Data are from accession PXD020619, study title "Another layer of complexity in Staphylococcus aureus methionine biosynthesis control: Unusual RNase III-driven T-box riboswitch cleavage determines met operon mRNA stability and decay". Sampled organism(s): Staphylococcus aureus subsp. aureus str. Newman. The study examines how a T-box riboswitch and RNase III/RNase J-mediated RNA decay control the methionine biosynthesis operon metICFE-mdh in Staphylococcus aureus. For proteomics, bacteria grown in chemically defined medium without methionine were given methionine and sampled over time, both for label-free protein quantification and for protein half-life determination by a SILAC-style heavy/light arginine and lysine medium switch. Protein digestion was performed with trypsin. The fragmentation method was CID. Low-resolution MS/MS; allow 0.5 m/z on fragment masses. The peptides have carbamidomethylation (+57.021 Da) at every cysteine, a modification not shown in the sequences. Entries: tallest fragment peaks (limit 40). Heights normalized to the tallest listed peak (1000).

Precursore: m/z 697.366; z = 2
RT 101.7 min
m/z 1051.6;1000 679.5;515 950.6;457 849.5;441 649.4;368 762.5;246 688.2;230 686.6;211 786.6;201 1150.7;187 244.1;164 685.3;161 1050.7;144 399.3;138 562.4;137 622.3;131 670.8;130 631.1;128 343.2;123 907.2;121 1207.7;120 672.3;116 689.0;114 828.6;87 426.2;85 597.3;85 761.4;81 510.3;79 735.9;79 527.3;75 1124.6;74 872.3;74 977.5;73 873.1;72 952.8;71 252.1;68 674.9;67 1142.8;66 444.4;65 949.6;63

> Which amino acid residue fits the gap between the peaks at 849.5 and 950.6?
The spacing of 101.1 matches threonine (T), whose residue mass is 101.0.

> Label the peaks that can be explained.
244.1 = b2, 252.1 = y2, 343.2 = b3, 399.3 = y3, 426.2 = b4-H2O, 444.4 = b4, 527.3 = b5-H2O, 562.4 = y4, 649.4 = y5, 688.2 = p-H2O²⁺, 762.5 = y6, 849.5 = y7, 950.6 = y8, 977.5 = b9-H2O, 1051.6 = y9, 1124.6 = b10-H2O, 1142.8 = b10, 1150.7 = y10, 1207.7 = y11

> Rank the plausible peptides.
1. WGVTTSLSYFPK(+8.01) (very strong)

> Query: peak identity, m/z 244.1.
The m/z 244.1 peak is b2, meaning the first 2 residues (WG), charge 1+.

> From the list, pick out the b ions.
b2, b3, b4 and b10.